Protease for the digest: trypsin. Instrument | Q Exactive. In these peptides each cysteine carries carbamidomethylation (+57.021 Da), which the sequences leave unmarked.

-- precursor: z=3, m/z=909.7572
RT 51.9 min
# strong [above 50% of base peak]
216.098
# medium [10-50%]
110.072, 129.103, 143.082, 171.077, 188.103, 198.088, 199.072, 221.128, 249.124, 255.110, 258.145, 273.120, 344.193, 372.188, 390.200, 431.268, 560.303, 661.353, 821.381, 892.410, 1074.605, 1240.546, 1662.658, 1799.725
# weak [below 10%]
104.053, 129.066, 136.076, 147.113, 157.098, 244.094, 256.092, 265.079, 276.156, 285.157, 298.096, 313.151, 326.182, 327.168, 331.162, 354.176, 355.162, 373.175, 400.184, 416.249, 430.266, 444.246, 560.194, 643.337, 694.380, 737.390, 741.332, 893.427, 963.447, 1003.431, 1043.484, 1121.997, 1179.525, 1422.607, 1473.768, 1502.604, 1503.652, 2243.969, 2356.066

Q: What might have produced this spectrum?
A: NTGVIGSSVIHCFDYNAACTGLNEK
Certainty: 99%

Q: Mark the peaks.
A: y1 (147.113) | y2 (276.156) | y3 (390.200) | y5 (560.303) | y6 (661.353) | y7 (821.381) | y8 (892.410) | y9 (963.447) | y11 (1240.546) | y14 (1662.658) | y15 (1799.725) | y20^2+ (1121.997) | y21 (2356.066) | b2 (216.098) | b3 (273.120) | b4 (372.188) | y1-18 (129.103) | y2-18 (258.145) | y3-17 (373.175) | y6-18 (643.337) | b2-18 (198.088) | b2-17 (199.072) | b3-18 (255.110) | b3-17 (256.092) | b4-18 (354.176) | b4-17 (355.162) | a2 (188.103) | a4 (344.193) | int. AA (143.082) | int. GV (157.098) | int. NE (244.094) | int. GLN (285.157) | int. HC (298.096) | int. GSSV (331.162) | int. HCFD (560.194) | Imm-H (110.072) | Imm-Y (136.076)

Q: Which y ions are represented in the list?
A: y1, y2, y3, y5, y6, y7, y8, y9, y11, y14, y15, y20 and y21.

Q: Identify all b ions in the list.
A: b2, b3 and b4.

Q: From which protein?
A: Coenzyme A disulfide reductase (TPE_2679, S6A585, Treponema pedis), residues 321 to 345.